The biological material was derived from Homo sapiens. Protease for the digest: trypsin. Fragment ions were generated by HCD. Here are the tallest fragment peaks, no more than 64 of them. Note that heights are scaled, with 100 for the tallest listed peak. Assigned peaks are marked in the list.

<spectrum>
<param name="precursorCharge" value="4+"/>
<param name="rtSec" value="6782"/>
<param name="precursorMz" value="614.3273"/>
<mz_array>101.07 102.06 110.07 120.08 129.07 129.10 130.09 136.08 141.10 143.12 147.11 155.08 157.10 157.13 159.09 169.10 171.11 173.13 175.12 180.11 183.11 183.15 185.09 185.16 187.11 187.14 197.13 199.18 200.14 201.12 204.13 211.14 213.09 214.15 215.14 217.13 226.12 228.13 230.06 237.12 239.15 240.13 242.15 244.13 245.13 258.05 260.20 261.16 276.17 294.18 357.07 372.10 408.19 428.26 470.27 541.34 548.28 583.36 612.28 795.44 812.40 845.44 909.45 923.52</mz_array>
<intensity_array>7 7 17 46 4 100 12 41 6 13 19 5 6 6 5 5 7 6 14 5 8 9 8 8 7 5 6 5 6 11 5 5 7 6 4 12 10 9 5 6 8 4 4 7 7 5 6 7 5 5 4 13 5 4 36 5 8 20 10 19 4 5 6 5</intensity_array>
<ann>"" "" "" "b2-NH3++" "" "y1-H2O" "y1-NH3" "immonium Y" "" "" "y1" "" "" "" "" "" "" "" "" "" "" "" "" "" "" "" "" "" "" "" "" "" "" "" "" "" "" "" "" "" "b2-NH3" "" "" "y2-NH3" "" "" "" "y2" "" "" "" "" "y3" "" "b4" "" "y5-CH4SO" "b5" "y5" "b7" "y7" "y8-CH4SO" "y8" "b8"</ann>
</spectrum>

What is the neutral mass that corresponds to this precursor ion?
First m/z − 1.00728, then × 4: 2453.280 Da.

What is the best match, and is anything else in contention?
VRVDLPDKYPFKSPSIGFM(ox)NK
P(correct): 0.99

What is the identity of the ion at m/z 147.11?
The annotation at m/z 147.11 is y1, which stands for the last residue (K), charge 1+.

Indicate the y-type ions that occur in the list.
y1, y2, y3, y5, y7 and y8.

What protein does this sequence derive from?
Ubiquitin-conjugating enzyme E2 H (UBE2H, P62256), residues 53 to 73.